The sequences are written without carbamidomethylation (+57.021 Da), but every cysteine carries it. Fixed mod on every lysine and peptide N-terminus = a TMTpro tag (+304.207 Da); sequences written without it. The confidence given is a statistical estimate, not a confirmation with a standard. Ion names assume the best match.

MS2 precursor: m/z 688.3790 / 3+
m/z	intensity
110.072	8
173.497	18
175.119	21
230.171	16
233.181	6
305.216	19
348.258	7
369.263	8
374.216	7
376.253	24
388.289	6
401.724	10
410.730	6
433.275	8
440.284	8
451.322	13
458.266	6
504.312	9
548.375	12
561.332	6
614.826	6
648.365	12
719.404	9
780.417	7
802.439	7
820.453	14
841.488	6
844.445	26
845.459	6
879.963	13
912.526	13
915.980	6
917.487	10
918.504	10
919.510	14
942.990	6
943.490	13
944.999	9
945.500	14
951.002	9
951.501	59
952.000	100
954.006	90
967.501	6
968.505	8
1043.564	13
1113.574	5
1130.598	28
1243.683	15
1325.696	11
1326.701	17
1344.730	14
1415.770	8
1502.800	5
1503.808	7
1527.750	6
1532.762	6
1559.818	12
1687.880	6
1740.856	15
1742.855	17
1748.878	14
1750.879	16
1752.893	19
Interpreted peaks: y(8) (802.439), y(8)(2+) (401.724), y(9)(2+) +L (458.266), y(10) +Q (1043.564), y(11) +S (1130.598), y(12) +L (1243.683), y(14) +GD (1415.770), b(5) (820.453), y(11)-17 (1113.574), y(15)-17 (1527.750), b(10)-18 (1344.730), b(12)-18 (1502.800), b(12)-17 (1503.808), intact tag (305.216)
Match: ITEGDLSQLTASIRAPS - 0.30
Observed mass: 2062.115 Da

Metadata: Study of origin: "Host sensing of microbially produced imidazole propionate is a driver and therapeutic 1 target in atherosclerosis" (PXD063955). Sample origin: Mus musculus. Proteins were cut into peptides with trypsin. Precursors were fragmented using HCD; instrument: Orbitrap Fusion.